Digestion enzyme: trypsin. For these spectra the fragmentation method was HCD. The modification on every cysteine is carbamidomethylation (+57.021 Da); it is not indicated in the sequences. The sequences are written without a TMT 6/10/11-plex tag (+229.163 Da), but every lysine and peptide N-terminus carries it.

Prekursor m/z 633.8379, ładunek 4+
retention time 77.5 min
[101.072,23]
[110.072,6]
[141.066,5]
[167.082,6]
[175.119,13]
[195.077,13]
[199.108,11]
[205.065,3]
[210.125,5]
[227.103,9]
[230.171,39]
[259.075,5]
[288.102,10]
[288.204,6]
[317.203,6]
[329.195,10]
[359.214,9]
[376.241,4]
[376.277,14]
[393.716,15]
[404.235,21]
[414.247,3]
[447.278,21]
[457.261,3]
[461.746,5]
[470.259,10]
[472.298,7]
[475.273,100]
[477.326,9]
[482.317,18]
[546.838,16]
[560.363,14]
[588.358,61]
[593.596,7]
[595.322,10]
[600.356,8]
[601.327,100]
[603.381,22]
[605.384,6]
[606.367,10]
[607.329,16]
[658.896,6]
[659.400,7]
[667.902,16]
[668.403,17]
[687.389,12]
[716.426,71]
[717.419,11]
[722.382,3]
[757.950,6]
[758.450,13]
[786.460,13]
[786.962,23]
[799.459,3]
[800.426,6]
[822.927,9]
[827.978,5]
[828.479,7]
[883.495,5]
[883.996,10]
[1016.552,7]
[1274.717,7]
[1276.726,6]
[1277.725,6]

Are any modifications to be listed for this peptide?
Yes, it carries oxidation on M6 and phosphorylation on T8.

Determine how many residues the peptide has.
16 amino acid residues.

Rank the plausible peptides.
SSAIQM(ox)GT(ph)PELEKETK
Confidence: very high, 99%
Next best: n/a

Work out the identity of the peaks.
immonium Q: 101.072
internal PE-CO: 199.108
internal M(ox)G: 205.065
internal PE: 227.103
cleaved tag: 230.171
b1: 317.203
a2: 376.241
y1: 376.277
b2: 404.235
a3: 447.278
b3-H2O: 457.261
b3: 475.273
y2: 477.326
y4²⁺: 482.317
y5²⁺: 546.838
a4: 560.363
b4: 588.358
y6²⁺: 603.381
y3: 606.367
y7-H2O²⁺: 658.896
y7-H2O²⁺ isotope: 659.400
y7²⁺: 667.902
y7²⁺ isotope: 668.403
y9-H3PO4²⁺: 757.950
y10-H3PO4²⁺: 786.460
y10-H3PO4²⁺ isotope: 786.962
b6-CH4SO: 799.459

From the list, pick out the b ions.
b1, b2, b3 and b4.

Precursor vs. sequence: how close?
A theoretical m/z of 633.8363 puts the error at +2.5 ppm.

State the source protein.
A-kinase anchor protein 5 (Akap5, D3YVF0), residues 213 to 228.